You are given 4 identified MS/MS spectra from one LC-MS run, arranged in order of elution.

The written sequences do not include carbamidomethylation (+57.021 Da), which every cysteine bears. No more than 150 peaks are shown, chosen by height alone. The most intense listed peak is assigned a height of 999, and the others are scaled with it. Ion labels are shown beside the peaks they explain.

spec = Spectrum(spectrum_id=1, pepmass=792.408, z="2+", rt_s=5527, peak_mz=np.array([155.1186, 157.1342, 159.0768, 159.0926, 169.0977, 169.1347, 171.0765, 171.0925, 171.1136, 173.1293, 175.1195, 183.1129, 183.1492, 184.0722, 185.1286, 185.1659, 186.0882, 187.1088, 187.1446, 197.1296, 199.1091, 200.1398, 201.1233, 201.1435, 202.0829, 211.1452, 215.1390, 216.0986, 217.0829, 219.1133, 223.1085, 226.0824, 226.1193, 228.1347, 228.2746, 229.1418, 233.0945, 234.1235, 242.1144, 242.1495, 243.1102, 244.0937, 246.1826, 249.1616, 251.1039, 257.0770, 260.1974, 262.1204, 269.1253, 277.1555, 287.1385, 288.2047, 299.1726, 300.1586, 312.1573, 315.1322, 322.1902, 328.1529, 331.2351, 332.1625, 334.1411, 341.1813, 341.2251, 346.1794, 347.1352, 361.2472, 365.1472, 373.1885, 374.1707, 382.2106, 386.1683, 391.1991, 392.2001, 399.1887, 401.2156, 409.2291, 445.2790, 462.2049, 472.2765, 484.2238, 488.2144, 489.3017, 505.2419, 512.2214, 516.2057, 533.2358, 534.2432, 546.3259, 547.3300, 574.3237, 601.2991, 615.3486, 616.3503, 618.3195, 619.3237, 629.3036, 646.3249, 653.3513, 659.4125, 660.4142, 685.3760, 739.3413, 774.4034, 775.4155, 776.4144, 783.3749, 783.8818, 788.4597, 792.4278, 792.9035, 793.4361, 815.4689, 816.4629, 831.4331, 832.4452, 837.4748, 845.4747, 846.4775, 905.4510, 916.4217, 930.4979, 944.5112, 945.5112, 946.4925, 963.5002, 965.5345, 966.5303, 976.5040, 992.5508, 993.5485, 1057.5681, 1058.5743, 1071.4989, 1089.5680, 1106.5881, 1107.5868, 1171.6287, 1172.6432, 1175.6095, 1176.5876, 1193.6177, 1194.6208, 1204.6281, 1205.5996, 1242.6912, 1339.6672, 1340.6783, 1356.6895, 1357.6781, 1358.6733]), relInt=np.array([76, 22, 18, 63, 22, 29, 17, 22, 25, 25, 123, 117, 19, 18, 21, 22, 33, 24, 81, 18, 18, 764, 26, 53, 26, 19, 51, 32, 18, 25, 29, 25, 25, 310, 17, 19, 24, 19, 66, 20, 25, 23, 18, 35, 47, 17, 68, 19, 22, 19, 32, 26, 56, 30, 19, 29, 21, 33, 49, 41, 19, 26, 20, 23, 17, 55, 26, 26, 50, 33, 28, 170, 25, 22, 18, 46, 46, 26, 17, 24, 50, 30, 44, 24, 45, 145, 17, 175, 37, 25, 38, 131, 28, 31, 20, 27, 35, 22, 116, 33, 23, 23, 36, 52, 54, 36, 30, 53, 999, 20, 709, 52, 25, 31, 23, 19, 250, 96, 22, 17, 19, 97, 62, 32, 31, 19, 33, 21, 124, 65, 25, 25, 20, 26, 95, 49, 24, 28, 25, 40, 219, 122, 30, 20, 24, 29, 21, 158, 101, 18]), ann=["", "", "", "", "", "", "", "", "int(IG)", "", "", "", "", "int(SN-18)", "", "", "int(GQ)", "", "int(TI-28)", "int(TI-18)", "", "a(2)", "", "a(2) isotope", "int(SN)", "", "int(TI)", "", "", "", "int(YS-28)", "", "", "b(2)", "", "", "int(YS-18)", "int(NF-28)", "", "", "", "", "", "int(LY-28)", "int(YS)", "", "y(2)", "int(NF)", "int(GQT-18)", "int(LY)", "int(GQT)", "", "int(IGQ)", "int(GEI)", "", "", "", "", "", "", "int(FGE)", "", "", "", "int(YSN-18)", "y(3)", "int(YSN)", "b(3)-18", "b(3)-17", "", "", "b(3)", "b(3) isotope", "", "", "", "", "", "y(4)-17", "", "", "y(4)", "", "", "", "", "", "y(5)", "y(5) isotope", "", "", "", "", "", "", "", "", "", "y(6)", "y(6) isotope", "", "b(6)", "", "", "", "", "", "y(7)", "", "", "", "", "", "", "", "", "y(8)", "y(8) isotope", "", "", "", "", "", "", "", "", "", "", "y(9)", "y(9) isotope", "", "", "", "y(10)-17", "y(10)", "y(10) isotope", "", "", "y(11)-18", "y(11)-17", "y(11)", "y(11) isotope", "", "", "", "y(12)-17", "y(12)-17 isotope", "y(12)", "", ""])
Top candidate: NLYSNFGEIGQTIK
Confidence in the match: 0.99
Calculated mass: 1582.7991 Da
Explained intensity: 44%
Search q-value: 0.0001
Species: Bombyx mori

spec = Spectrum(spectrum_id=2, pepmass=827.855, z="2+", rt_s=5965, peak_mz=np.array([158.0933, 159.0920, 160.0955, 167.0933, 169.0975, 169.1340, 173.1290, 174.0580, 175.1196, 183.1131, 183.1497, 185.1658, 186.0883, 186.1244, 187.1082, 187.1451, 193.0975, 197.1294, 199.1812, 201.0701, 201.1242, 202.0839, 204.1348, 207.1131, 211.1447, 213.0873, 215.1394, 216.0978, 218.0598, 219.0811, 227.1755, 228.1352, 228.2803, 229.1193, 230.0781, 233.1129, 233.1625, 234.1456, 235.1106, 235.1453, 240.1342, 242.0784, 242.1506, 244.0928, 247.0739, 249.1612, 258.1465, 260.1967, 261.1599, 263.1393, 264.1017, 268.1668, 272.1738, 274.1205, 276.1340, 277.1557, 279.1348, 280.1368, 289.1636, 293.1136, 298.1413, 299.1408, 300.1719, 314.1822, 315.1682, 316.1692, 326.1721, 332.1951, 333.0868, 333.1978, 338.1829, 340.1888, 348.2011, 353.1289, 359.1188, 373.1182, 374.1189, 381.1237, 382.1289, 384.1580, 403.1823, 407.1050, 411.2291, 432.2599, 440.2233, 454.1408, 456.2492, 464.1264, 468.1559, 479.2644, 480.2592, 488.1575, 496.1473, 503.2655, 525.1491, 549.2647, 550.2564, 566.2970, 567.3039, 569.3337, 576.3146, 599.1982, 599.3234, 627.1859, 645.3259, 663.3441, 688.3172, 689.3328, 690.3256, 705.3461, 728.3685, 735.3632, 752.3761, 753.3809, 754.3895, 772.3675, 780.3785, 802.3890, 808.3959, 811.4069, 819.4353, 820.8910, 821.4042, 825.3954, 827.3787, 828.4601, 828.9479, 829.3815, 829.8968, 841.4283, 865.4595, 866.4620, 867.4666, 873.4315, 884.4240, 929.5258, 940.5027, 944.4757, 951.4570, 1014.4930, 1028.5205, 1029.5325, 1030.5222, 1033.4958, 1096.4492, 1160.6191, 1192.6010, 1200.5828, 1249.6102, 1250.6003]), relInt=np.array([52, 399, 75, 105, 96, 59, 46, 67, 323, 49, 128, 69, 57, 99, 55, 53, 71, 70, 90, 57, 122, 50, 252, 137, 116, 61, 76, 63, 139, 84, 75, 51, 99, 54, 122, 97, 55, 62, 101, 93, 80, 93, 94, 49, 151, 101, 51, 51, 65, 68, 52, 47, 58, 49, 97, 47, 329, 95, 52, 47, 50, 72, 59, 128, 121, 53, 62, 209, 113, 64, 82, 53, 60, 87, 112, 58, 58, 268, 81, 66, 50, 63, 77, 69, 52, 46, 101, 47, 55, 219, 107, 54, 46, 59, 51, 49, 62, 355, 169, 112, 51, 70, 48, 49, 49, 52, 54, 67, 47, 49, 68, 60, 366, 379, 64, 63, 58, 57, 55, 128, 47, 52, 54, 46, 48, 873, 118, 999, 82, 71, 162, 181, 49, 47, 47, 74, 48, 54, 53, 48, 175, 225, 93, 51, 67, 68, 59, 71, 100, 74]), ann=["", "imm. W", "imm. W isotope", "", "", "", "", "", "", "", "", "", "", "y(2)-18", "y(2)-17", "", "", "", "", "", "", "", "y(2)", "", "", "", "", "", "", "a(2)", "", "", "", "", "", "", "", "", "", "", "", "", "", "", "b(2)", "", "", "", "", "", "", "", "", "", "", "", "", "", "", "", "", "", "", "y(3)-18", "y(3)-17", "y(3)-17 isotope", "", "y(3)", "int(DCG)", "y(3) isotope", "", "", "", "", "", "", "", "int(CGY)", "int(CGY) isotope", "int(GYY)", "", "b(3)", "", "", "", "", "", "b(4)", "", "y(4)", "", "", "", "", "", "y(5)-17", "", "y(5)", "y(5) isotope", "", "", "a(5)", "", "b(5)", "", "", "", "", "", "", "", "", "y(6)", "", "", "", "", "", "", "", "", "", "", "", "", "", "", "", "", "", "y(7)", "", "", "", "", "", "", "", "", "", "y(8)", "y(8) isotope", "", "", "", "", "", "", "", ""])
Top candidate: MDCGYYIWSFQGK
Confidence in the match: 0.99
Calculated mass: 1653.6956 Da
Explained intensity: 27%
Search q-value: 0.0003
Species: Bombyx mori

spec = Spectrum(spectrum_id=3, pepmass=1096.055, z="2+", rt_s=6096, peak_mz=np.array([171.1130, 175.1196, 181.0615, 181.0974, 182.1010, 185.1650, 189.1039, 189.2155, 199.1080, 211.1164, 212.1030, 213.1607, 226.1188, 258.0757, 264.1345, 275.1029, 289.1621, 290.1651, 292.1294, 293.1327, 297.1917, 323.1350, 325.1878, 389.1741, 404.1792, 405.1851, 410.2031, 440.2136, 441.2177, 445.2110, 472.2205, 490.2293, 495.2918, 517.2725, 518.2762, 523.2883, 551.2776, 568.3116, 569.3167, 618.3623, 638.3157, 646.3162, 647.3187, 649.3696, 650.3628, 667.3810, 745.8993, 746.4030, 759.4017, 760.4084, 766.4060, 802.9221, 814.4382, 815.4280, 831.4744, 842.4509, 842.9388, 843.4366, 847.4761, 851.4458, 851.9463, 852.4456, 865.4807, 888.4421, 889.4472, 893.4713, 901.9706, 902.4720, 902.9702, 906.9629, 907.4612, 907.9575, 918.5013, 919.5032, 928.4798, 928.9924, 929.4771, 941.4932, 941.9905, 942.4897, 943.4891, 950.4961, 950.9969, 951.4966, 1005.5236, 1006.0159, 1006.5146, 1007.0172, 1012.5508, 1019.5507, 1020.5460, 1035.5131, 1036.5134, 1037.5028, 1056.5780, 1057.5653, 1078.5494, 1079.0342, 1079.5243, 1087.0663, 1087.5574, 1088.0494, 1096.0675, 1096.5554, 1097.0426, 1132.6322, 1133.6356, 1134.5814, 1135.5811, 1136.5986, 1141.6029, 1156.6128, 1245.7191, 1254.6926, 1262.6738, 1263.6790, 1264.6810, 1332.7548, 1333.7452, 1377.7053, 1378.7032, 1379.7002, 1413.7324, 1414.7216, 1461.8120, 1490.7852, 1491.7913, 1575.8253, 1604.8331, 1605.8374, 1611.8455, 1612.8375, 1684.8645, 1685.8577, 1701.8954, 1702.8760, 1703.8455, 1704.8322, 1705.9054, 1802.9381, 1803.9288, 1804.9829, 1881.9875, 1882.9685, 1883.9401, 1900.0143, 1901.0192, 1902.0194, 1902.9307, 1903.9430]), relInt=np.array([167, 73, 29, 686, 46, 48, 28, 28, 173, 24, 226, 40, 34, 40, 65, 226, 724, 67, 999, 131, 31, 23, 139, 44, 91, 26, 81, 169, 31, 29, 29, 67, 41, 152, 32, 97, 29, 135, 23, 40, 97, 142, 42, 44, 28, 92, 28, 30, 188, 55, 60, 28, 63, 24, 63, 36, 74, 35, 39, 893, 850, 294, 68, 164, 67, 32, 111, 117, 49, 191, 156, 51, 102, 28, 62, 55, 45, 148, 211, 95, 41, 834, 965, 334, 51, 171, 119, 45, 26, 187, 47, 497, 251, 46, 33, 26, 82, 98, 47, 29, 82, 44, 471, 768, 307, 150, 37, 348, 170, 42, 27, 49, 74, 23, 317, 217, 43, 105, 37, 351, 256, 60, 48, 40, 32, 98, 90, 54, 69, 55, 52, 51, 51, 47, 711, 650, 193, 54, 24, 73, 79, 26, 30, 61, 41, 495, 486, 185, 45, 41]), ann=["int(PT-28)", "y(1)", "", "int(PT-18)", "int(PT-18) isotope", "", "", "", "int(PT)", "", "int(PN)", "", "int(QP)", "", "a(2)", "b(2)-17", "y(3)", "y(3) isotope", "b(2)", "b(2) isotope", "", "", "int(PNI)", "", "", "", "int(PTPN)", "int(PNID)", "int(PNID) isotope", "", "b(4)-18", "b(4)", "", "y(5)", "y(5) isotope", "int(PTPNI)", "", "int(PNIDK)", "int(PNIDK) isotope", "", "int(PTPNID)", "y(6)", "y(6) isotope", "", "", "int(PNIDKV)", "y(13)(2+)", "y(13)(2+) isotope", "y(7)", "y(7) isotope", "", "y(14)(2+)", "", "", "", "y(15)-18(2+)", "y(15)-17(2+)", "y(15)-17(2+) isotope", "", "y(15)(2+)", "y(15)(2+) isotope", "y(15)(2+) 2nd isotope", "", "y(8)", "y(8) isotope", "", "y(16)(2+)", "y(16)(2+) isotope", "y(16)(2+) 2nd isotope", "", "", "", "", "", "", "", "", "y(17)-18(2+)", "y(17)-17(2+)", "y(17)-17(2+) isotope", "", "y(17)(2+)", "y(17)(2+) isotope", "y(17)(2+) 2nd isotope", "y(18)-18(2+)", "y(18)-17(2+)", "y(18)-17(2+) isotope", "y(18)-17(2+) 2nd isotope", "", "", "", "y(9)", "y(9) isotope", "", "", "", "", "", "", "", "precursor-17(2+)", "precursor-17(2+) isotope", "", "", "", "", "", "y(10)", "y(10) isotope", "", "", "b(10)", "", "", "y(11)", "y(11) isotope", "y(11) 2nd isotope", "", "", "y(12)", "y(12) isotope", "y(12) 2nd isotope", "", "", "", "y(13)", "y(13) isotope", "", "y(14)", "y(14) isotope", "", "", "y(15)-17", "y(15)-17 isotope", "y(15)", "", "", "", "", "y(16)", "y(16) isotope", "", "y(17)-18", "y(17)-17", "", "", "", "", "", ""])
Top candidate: YQPTPNIDKVFEIEIDGGR
Confidence in the match: 0.99
Calculated mass: 2190.0957 Da
Explained intensity: 68%
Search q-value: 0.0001
Likely also present: IVAGFENESLLTSGGVTIAGTR, 2+, precursor 1096.57. Ions: b(2) 213.1607 | y(6) 618.3623 | y(9) 831.4744 | y(10) 918.5013 | y(11) 1019.5507 | y(12) 1132.6322 | y(13) 1245.7191 | y(14) 1332.7548

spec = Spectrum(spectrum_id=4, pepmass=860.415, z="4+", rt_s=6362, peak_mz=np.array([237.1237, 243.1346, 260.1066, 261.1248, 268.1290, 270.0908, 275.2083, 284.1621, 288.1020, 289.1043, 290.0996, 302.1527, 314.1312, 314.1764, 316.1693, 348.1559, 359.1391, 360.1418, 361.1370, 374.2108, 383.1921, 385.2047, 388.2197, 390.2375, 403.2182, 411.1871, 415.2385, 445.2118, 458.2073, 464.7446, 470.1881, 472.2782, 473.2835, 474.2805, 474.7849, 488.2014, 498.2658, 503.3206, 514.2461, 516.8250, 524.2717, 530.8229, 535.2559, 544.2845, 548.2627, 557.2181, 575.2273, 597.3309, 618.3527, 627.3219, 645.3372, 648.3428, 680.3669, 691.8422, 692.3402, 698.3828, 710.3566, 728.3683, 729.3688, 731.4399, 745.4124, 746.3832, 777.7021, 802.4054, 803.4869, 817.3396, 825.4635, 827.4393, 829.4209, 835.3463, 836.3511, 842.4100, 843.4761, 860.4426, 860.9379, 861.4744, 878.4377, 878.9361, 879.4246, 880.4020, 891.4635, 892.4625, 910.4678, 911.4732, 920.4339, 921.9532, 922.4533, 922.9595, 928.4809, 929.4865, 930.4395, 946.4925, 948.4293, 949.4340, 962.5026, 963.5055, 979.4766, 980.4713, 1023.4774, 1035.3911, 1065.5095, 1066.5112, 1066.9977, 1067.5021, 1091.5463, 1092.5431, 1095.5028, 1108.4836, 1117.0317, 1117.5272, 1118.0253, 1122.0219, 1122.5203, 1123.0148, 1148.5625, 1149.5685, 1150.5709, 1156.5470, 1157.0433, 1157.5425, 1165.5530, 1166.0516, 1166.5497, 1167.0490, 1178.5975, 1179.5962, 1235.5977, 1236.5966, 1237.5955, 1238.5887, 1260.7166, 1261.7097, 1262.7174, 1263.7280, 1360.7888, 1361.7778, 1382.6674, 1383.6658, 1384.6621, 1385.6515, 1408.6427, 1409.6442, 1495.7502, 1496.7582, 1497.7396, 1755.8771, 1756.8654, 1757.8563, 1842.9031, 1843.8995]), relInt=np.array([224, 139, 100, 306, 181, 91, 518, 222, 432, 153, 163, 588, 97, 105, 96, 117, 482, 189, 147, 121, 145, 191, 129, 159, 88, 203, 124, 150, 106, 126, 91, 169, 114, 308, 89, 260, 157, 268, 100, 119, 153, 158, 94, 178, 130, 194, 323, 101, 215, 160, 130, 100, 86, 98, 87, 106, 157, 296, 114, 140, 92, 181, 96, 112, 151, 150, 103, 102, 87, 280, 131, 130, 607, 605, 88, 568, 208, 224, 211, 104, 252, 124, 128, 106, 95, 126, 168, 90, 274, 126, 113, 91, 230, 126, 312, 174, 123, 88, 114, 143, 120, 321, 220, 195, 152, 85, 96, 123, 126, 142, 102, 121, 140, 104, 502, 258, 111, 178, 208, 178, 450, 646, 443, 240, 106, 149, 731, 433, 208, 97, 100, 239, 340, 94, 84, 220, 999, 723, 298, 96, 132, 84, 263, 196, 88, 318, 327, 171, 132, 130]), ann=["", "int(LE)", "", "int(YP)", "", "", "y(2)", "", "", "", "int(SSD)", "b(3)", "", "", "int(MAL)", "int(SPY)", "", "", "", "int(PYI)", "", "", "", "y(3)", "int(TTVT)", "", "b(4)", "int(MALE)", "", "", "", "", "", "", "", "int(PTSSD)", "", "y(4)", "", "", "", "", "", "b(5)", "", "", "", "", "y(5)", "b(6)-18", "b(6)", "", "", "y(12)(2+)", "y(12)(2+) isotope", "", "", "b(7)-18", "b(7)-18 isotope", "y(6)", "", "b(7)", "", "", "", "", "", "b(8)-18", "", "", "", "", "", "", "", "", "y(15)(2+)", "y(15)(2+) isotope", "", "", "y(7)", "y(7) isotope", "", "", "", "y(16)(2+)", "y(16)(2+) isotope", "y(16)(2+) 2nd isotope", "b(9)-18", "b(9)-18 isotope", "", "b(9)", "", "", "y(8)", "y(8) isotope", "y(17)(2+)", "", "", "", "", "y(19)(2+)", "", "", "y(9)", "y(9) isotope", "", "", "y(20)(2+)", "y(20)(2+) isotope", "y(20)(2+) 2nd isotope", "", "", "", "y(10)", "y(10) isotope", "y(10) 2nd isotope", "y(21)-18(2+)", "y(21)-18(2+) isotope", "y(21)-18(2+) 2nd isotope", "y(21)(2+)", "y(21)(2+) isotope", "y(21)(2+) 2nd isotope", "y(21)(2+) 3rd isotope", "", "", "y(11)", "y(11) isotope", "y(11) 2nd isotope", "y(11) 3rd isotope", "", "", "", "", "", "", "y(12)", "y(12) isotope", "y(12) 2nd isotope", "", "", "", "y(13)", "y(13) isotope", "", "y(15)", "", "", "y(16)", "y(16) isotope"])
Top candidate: VMALETTVTYPTSSDSPYIFSGEACLDLDKK
Confidence in the match: 0.99
Calculated mass: 3437.6258 Da
Explained intensity: 53%
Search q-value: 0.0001

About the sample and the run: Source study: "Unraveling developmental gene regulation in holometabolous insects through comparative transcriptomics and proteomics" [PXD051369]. The material is from Bombyx mori. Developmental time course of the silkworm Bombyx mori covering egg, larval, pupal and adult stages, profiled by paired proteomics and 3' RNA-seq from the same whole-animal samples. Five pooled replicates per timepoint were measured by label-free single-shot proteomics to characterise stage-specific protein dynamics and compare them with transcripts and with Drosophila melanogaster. Recorded for this sample: material: whole animal; time: egg, freshly laid (white); stage: egg. Protein cleavage by trypsin. MS instrument: Orbitrap Exploris 480 | fragmentation: HCD.